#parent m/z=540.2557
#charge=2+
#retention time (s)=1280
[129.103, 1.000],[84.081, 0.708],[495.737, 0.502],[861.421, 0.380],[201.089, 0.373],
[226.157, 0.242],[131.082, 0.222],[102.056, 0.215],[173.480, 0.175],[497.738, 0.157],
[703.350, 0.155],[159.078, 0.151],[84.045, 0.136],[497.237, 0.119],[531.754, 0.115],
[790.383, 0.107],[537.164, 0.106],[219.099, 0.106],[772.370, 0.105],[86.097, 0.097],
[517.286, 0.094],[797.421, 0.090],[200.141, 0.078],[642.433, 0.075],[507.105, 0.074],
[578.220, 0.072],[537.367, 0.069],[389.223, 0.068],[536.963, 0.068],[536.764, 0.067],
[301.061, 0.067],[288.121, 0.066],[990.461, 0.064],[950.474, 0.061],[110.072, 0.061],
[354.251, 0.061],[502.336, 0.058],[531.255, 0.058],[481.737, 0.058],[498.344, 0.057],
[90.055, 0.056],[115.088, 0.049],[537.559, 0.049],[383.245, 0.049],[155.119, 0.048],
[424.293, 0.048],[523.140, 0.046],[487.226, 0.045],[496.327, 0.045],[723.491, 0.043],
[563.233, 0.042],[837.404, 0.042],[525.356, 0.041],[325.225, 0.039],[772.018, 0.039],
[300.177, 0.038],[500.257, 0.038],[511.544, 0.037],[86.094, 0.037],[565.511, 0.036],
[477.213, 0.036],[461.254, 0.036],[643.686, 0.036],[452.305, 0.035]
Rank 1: KM[Oxidation]LQGESAEA (confidence 99%)
Mods: oxidation on M2; Theoretical neutral mass: 1078.4965 Da; Mass error: +0.3 ppm; Matched intensity: 48%; Bond coverage: 6 of 9; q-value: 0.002
Peak annotations:
mz,ion
90.055,y1
219.099,y2
563.233,y6
389.223,b3
517.286,b4
703.350,b6
790.383,b7
861.421,b8
990.461,b9
495.737,b9(2+)
201.089,y2-18
325.225,b3-64
500.257,b4-17
772.370,b7-18
797.421,b8-64
487.226,b9-17(2+)
531.255,prec-18(2+)
531.754,prec-17(2+)
288.121,int. ESA
84.045,Imm-E-18
84.081,Imm-K-17
86.097,Imm-L/I
102.056,Imm-E

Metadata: Sample species: Homo sapiens. Experimental condition: run type: fraction series; strain: SK-N-MC expressing HLA-A*02:01; material: cells; health: Ewing sarcoma; treatment: interferon gamma; dose: 100 IU/mL; time: 24 h; extract: HLA class I peptides (bb7.2 immunoprecipitation); fraction: 9. The peptides were measured without protease digestion. Fragmentation by HCD; spectra measured on Orbitrap Fusion.